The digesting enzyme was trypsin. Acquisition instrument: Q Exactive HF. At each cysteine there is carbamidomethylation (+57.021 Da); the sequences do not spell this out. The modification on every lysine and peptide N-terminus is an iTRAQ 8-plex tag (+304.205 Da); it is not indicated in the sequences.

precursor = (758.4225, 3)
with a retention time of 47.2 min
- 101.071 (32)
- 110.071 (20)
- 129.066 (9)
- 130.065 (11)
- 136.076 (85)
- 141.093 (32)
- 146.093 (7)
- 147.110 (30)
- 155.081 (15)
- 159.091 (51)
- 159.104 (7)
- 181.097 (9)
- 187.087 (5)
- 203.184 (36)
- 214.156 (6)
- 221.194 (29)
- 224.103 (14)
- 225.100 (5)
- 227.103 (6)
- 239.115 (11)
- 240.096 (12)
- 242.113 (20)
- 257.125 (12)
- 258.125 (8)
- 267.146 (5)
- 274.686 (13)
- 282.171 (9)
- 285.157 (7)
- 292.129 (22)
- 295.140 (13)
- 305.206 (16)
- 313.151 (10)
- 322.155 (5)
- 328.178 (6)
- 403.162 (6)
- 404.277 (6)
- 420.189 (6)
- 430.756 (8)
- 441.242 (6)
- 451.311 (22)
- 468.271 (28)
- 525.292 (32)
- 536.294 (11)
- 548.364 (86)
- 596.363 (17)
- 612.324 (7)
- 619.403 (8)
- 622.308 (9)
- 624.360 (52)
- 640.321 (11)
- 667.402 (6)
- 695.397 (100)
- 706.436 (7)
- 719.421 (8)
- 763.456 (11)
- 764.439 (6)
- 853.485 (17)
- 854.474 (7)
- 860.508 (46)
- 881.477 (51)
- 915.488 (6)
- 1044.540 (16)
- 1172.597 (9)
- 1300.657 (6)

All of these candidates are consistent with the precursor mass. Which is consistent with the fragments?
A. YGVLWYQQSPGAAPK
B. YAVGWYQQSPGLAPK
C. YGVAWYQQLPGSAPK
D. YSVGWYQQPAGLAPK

Answer: C
Tally of matched b and y ions: 7 for A, 10 for B, 16 for C and 5 for D.

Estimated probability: 0.99
What each peak is:
Imm-Q 101.071
Imm-Y 136.076
internal-PG 155.081
Imm-W 159.091
internal-PGS-H2O 224.103
internal-PGS 242.113
internal-QQ 257.125
y2^2 274.686
internal-YQ 292.129
internal-PGSA 313.151
y6^2 430.756
y1 451.311
b1 468.271
b2 525.292
y2 548.364
a3 596.363
y3 619.403
b3 624.360
a4 667.402
b4 695.397
y4 706.436
y5 763.456
a5 853.485
y6 860.508
b5 881.477
b6 1044.540
b7 1172.597
b8 1300.657